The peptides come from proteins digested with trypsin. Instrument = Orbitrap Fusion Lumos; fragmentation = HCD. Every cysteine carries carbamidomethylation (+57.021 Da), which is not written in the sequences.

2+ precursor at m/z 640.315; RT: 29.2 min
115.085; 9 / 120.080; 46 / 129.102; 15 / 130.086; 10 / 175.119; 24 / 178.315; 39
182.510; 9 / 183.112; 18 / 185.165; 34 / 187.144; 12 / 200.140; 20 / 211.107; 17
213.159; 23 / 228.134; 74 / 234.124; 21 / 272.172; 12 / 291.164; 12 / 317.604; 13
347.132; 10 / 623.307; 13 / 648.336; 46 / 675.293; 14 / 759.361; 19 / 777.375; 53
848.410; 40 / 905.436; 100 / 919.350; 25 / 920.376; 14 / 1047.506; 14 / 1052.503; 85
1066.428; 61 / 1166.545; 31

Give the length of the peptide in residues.
12 residues.

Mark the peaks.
{"y1 +R": 175.119, "y6": 648.336, "y7 +E": 777.375, "y8 +A": 848.410, "y9 +G": 905.436, "y10 +F": 1052.503, "y11 +N": 1166.545, "b2 +IN": 228.134, "y7-H2O": 759.361, "b2-NH3": 211.107, "a2": 200.140, "imm F": 120.080}

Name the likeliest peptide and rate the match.
INFGAESEASVR (99%)

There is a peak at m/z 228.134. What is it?
At m/z 228.134: b2, corresponding to the first 2 residues (IN), charge 1+.